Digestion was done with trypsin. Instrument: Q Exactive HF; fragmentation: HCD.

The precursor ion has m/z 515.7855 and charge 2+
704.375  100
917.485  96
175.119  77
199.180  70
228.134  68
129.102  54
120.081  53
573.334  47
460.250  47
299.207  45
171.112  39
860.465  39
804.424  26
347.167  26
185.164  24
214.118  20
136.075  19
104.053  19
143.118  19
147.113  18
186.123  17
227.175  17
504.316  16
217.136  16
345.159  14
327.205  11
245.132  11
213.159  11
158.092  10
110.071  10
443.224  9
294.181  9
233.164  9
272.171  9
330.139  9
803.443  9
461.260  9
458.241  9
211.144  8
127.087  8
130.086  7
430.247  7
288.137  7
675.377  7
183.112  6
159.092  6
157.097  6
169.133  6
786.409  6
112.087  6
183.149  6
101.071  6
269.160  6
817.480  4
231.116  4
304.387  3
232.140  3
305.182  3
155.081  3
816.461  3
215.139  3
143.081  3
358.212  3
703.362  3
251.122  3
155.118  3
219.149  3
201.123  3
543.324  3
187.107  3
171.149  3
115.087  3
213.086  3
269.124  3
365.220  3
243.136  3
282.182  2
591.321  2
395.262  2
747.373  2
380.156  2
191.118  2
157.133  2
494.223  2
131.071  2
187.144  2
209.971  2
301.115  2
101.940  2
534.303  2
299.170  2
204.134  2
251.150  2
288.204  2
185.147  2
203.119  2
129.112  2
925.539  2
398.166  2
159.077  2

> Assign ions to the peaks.
y1 +R (175.119) | y3 +GD (347.167) | y4 +L (460.250) | y5 +I (573.334) | y6 +M (704.375) | y7 +V (803.443) | y8 +G (860.465) | y9 +G (917.485) | b2 +IG (171.112) | b3 +G (228.134) | b4 +V (327.205) | b5 +M (458.241) | y1-NH3 (158.092) | y3-NH3 (330.139) | y4-NH3 (443.224) | y7-NH3 (786.409) | a2 (143.118) | a4 (299.207) | a5 (430.247) | int GV-CO (129.102) | int GV (157.097) | int IL-CO (199.180) | int VM-CO (203.119) | int GGV (214.118) | int MI-CO (217.136) | int IL (227.175) | int VM (231.116) | int MI (245.132) | int GVM (288.137) | int GGVM (345.159) | int MIL (358.212) | M immonium (104.053) | R-NH3 immonium (112.087) | R immonium (129.112)

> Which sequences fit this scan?
IGGVMILGDR [90%]

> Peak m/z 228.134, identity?
The ion at m/z 228.134 is b3, corresponding to the first 3 residues (IGG), charge 1+.

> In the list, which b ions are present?
b2, b3, b4 and b5.

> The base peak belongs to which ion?
The ion y6 gives the peak at m/z 704.375; it corresponds to the last 6 residues (MILGDR), charge 1+.

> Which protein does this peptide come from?
Mg-protoporphyrin IX chelatase (PCOR1329_LOCUS38964, A0ABN9TGR0, Prorocentrum cordatum), residues 161 to 170.